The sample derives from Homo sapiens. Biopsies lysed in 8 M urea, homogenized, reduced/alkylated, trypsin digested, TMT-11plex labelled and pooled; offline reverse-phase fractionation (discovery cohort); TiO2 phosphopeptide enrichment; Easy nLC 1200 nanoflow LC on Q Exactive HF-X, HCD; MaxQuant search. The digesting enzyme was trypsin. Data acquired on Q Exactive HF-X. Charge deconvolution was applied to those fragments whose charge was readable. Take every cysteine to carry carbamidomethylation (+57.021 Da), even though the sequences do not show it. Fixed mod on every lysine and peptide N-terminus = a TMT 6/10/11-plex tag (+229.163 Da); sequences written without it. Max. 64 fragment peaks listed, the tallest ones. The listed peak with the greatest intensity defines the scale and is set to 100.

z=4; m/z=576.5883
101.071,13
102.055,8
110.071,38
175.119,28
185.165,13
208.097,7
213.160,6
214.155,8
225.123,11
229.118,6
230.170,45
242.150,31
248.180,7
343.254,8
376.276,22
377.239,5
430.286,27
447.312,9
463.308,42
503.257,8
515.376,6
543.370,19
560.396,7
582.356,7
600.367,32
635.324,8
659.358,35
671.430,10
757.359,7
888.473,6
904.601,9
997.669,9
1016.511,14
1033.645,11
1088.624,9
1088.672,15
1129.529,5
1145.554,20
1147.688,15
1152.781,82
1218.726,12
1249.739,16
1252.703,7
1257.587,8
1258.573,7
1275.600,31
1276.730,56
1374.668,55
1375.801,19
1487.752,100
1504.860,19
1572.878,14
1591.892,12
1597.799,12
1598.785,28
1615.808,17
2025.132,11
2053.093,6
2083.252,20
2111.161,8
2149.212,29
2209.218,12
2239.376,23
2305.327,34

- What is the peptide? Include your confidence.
  FVAKENEVQSLHSK
Conf.: 99%

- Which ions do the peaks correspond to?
  1276.730 = b7+, 230.170 = cleaved tag, 463.308 = y2+, 110.071 = imm H, 600.367 = y3+, 376.276 = y1+, 1375.801 = b8+, 1147.688 = b6+, 1572.878 = b10-H2O+, 101.071 = imm Q, 1033.645 = b5+, 904.601 = b4+, 102.055 = imm E, 582.356 = y3-H2O+, 377.239 = b1+

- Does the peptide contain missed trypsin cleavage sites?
  Yes; the enzyme missed 1, after K4.